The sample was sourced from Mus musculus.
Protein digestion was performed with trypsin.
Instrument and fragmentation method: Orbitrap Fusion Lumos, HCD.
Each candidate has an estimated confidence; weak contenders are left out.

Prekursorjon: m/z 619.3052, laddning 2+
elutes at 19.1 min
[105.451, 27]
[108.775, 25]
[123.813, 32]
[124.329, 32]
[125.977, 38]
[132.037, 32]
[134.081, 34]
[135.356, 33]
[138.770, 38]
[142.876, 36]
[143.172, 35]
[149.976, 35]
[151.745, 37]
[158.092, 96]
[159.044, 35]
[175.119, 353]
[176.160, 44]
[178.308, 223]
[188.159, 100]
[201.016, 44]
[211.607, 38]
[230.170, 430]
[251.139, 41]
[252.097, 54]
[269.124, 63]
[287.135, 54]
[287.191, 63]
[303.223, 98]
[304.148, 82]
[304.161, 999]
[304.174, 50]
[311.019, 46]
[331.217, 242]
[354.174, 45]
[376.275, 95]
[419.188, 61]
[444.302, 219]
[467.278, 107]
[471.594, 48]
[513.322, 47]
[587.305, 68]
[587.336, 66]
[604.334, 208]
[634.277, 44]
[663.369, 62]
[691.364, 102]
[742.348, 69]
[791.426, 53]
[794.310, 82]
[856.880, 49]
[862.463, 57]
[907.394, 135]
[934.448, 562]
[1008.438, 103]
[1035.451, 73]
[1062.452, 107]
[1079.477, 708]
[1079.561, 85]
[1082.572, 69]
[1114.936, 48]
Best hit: (tmt)-TIC(cam)SQDER - 0.99
Modified residues: a TMT 6/10/11-plex tag on the N-terminus and carbamidomethylation on C3
Organism: Mus musculus
Peak labels:
[105.451, 27] unassigned
[108.775, 25] unassigned
[123.813, 32] unassigned
[124.329, 32] unassigned
[125.977, 38] unassigned
[132.037, 32] unassigned
[134.081, 34] unassigned
[135.356, 33] unassigned
[138.770, 38] unassigned
[142.876, 36] unassigned
[143.172, 35] unassigned
[149.976, 35] unassigned
[151.745, 37] unassigned
[158.092, 96] y1-NH3
[159.044, 35] unassigned
[175.119, 353] y1
[176.160, 44] unassigned
[178.308, 223] unassigned
[188.159, 100] unassigned
[201.016, 44] unassigned
[211.607, 38] unassigned
[230.170, 430] tag ion
[251.139, 41] unassigned
[252.097, 54] unassigned
[269.124, 63] unassigned
[287.135, 54] y2-NH3
[287.191, 63] unassigned
[303.223, 98] a1
[304.148, 82] unassigned
[304.161, 999] y2
[304.174, 50] unassigned
[311.019, 46] unassigned
[331.217, 242] b1
[354.174, 45] unassigned
[376.275, 95] unassigned
[419.188, 61] y3
[444.302, 219] b2
[467.278, 107] unassigned
[471.594, 48] unassigned
[513.322, 47] unassigned
[587.305, 68] unassigned
[587.336, 66] unassigned
[604.334, 208] b3
[634.277, 44] y5
[663.369, 62] a4
[691.364, 102] b4
[742.348, 69] unassigned
[791.426, 53] unassigned
[794.310, 82] y6
[856.880, 49] unassigned
[862.463, 57] unassigned
[907.394, 135] y7
[934.448, 562] b6
[1008.438, 103] unassigned
[1035.451, 73] unassigned
[1062.452, 107] unassigned
[1079.477, 708] unassigned
[1079.561, 85] unassigned
[1082.572, 69] unassigned
[1114.936, 48] unassigned